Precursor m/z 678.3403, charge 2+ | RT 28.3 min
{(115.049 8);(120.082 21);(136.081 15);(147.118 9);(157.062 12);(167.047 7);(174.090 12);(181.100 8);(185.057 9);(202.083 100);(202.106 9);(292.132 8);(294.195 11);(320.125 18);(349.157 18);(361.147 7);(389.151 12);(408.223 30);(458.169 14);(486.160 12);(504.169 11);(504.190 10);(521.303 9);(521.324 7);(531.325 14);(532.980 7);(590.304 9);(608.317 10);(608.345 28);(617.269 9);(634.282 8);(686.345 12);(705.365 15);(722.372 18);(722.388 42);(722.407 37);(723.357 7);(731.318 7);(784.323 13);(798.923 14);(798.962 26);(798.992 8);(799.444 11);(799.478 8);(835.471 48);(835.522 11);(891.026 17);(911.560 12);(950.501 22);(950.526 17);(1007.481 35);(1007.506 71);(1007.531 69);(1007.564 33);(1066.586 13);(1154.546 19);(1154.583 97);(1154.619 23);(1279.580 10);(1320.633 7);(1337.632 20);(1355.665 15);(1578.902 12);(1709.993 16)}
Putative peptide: SNFGDLNSLNFK (prob. 0.90)
Mods: none
Formula: C60H90N16O20
Mass error: +10.6 ppm
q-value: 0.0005
From protein: ATP:guanido phosphotransferase, catalytic domain protein (X801_02383, A0A1S8X4R7)
Location: 97-108
Precursor neutral mass: 1354.666 Da
Residues the ladder does not order: S1-N2, N10-K12
Ions assigned: {"120.082": "F immonium", "174.090": "a2", "185.057": "b2-NH3", "202.083": "b2", "320.125": "internal-FGD", "349.157": "b3", "389.151": "b4-NH3", "408.223": "y3", "504.169": "b5-NH3", "521.303": "y4", "608.345": "y5", "634.282": "b6", "705.365": "y6-NH3", "722.388": "y6", "835.471": "y7", "950.501": "y8", "1007.506": "y9", "1154.583": "y10", "1355.665": "parent"}

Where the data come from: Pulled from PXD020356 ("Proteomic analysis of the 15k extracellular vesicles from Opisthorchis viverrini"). This sample is of Opisthorchis viverrini origin. Conditions of this sample: material: extracellular vesicles pelleting at 15,000 g (microvesicles); extract: EV cargo (luminal) proteins. Proteins were digested with trypsin. Spectra from TripleTOF 6600.